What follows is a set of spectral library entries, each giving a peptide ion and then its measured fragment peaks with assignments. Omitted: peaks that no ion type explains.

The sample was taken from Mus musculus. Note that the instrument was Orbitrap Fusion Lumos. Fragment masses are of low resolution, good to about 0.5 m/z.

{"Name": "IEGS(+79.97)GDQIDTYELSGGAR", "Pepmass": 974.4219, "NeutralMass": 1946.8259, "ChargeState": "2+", "ms2": [[1309.6, 19, "y12"], [1292.6, 14, "y12-NH3"], [1182.6, 19, "y11+i"], [1181.6, 37, "y11"], [1069.4, 49, "y10+i"], [1068.5, 100, "y10"], [1050.5, 21, "y10-H2O"], [954.5, 28, "y9+i"], [953.5, 61, "y9"], [852.5, 36, "y8"], [689.4, 34, "y7"], [669.3, 16, "b7-H3PO4"], [655.3, 21, "y12²⁺"], [560.4, 38, "y6"], [447.3, 39, "y5"], [360.2, 17, "y4"], [243.1, 18, "b2"], [215.1, 21, "a2"], [175.2, 24, "y1"], [136.1, 60, "Imm-Y"]]}
Posterior probability: 0.99